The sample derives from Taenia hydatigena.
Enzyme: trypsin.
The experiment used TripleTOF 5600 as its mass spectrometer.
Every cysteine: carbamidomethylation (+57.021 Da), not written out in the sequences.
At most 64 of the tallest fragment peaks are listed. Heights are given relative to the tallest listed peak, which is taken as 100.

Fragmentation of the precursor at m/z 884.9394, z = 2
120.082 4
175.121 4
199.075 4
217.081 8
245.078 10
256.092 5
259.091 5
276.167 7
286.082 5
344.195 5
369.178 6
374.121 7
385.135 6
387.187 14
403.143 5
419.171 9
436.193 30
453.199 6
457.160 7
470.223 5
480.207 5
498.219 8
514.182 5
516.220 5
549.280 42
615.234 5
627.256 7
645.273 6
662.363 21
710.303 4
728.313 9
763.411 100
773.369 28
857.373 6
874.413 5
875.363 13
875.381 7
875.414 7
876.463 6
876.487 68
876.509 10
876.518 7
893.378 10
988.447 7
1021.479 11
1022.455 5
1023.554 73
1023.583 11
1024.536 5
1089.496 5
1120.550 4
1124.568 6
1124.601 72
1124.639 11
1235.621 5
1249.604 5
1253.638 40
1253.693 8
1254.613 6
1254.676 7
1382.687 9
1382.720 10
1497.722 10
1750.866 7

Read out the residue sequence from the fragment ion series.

The neutral mass of the precursor (m/z 884.9394, 2+) is 1767.864 Da.

y fragments, read from the C-terminus, starting with one water and one proton (19.018):
y1 175.121: +156.103 = R
y2 276.167: +101.046 = T
y3 436.193: +160.026 = C(+57.02)
y4 549.280: +113.087 = L/I
y5 662.363: +113.083 = L/I
y6 763.411: +101.048 = T
y7 876.487: +113.076 = L/I
y8 1023.554: +147.067 = F
y9 1124.601: +101.047 = T
y10 1253.638: +129.037 = E
y11 1382.687: +129.049 = E
y12 1497.722: +115.035 = D
Gap from the last y ion to MH+: 271.15 = a gap of unknown composition

b ladder, starting at 1.007 for a proton, read from the N-terminus:
b(n) 387.187: +386.180 = a gap of unknown composition
b(n) 516.220: +129.033 = E
b(n) 645.273: +129.053 = E
b(n) 893.378: +248.105 = a gap, perhaps F + T

From these steps alone: [271.15 Da]DEETFLTLLCTR. L stands for leucine or isoleucine, which have the same mass.

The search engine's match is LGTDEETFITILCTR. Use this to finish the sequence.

LGT accounts for the 271.15 gap (calc. 271.153).
Calculated mass 1767.871 Da; observed 1767.864 Da.

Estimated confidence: very strong, 99%
Matched peaks: immonium F = 120.082; y1 = 175.121; int(TD) = 217.081; int(DE) = 245.078; int(EE) = 259.091; y2 = 276.167; b4-H2O = 369.178; b4 = 387.187; int(GTDE) = 403.143; y3-NH3 = 419.171; y3 = 436.193; b5-H2O = 498.219; b5 = 516.220; y4 = 549.280; b6-H2O = 627.256; b6 = 645.273; y5 = 662.363; b7-H2O = 728.313; y6 = 763.411; b8-H2O = 875.381; y7 = 876.487; b8 = 893.378; b9-H2O = 988.447; y8 = 1023.554; b10-H2O = 1089.496; y9 = 1124.601; y10-H2O = 1235.621; y10 = 1253.638; y11 = 1382.687; y12 = 1497.722